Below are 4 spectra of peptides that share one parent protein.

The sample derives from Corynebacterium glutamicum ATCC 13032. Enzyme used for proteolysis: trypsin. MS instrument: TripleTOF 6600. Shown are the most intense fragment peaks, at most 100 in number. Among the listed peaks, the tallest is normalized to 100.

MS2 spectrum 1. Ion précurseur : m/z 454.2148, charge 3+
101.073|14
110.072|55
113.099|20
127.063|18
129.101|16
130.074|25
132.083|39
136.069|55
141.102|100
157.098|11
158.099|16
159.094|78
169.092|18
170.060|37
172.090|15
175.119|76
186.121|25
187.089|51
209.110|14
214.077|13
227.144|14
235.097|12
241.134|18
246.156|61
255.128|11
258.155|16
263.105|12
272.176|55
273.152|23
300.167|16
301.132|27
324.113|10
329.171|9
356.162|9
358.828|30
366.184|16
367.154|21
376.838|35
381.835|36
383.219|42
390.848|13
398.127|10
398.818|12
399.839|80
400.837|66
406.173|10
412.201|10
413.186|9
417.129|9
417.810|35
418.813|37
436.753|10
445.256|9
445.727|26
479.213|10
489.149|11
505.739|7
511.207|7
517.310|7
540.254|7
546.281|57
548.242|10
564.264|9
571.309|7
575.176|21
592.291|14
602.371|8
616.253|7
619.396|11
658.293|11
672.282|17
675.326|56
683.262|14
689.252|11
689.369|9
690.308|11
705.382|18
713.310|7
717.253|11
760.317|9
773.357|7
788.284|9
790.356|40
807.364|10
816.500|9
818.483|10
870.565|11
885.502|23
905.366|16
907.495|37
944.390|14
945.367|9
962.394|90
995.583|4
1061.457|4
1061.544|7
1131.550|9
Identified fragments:
m/z 110.07: H immonium
m/z 159.09: W immonium
m/z 175.12: y1
m/z 246.16: y2
m/z 272.18: a2
m/z 300.17: b2
m/z 366.18: y3-NH3
m/z 383.22: y3
m/z 417.13: int(GDDE)
m/z 546.28: y4
m/z 658.29: y5-NH3
m/z 675.33: y5
m/z 790.36: y6
m/z 905.37: y7
m/z 944.39: y8-H2O
m/z 945.37: y8-NH3
m/z 962.39: y8
m/z 1061.46: y9
Sequences that fit:
#1 LWVGDDEYHAR (very strong, 99%)

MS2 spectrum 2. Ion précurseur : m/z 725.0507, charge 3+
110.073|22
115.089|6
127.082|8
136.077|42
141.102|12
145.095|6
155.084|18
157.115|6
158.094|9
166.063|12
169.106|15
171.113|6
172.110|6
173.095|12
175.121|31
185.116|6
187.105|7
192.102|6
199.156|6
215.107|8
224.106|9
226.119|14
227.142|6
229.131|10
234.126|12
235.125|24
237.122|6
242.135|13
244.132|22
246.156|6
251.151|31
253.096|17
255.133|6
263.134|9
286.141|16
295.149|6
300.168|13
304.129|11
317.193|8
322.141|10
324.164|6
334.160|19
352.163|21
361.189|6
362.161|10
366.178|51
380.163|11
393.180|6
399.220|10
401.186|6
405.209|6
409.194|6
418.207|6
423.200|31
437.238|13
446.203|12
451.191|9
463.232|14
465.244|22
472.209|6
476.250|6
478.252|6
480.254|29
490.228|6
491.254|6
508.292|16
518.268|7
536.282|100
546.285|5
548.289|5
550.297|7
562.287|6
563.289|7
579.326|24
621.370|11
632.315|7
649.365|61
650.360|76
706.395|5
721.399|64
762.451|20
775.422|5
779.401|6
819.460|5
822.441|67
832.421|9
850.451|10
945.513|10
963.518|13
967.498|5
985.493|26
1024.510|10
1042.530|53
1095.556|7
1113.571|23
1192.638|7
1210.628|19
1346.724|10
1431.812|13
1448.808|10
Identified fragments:
m/z 110.07: H immonium
m/z 136.08: Y immonium
m/z 158.09: y1-NH3
m/z 171.11: int(VA)
m/z 175.12: y1
m/z 226.12: int(GPA)
m/z 229.13: y2-NH3
m/z 246.16: y2
m/z 251.15: b2
m/z 286.14: int(DVA)
m/z 300.17: y3-NH3
m/z 304.13: int(GYT-H2O)
m/z 317.19: y3
m/z 322.14: int(GYT)
m/z 352.16: int(HDV)
m/z 366.18: b3
m/z 399.22: int(DVAI)
m/z 423.20: int(HDVA)
m/z 463.23: y4-NH3
m/z 465.24: b4
m/z 480.25: y4
m/z 490.23: int(PAGYT)
m/z 518.27: b5-H2O
m/z 536.28: b5
m/z 548.29: y11-H2O²⁺
m/z 579.33: y5
m/z 621.37: a6
m/z 649.37: b6
m/z 650.36: y6
m/z 721.40: y7
m/z 762.45: b7
m/z 819.46: b8
m/z 822.44: y8
m/z 945.51: b10-H2O
m/z 963.52: b10
m/z 967.50: y9-H2O
m/z 985.49: y9
m/z 1024.51: y10-H2O
m/z 1042.53: y10
m/z 1095.56: y11-H2O
m/z 1113.57: y11
m/z 1210.63: y12
Sequences that fit:
#1 IHDVAIIGSGPAGYTAAVYAAR (very strong, 99%)

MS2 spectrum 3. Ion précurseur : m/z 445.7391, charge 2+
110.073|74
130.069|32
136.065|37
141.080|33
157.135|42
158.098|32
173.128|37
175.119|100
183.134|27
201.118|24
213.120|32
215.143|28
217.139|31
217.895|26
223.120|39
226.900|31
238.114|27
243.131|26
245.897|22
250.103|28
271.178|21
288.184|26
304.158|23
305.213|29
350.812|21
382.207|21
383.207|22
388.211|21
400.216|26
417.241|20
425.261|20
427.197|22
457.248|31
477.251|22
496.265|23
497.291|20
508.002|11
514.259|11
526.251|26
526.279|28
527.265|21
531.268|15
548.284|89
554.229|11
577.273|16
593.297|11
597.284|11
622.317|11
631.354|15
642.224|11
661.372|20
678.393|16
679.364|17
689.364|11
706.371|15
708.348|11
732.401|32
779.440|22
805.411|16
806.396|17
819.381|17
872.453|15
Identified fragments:
m/z 175.12: y1
m/z 304.16: y2
m/z 400.22: y3-NH3
m/z 417.24: y3
m/z 531.27: y4-NH3
m/z 548.28: y4
m/z 661.37: y5
m/z 732.40: y6
Sequences that fit:
#1 ASAIMLER (very strong, 99%)

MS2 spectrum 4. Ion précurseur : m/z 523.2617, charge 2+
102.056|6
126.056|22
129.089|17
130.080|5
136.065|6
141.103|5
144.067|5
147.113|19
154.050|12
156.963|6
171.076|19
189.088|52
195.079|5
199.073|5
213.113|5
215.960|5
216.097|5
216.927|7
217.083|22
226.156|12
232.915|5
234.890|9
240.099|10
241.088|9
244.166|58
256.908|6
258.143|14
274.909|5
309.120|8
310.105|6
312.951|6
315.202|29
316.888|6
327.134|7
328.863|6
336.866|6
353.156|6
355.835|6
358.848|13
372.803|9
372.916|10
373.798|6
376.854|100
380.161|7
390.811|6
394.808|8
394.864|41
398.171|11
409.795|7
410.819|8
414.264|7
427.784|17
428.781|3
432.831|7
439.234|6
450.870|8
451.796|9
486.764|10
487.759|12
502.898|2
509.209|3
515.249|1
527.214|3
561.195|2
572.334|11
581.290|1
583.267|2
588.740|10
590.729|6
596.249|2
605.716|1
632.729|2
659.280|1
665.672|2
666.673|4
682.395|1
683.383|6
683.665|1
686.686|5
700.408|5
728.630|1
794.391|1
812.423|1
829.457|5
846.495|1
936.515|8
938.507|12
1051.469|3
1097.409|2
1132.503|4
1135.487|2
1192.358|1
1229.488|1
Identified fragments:
m/z 102.06: E immonium
m/z 147.11: y1
m/z 189.09: a2
m/z 199.07: b2-H2O
m/z 217.08: b2
m/z 226.16: y2-H2O
m/z 244.17: y2
m/z 258.14: int(SAV)
m/z 315.20: y3
m/z 414.26: y4
m/z 572.33: y6
m/z 682.40: y7-H2O
m/z 683.38: y7-NH3
m/z 700.41: y7
m/z 812.42: y8-NH3
m/z 829.46: y8
Sequences that fit:
#1 SEEQSAVAPK (very strong, 99%)

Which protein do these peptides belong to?
Thioredoxin reductase (Cgl3090, Q8NL59).

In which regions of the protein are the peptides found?
SEEQSAVAPK (2-11), IHDVAIIGSGPAGYTAAVYAAR (12-33), LWVGDDEYHAR (103-113), ASAIMLER (189-196).

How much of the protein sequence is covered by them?
The protein has 317 residues and they cover 51 of them (16%).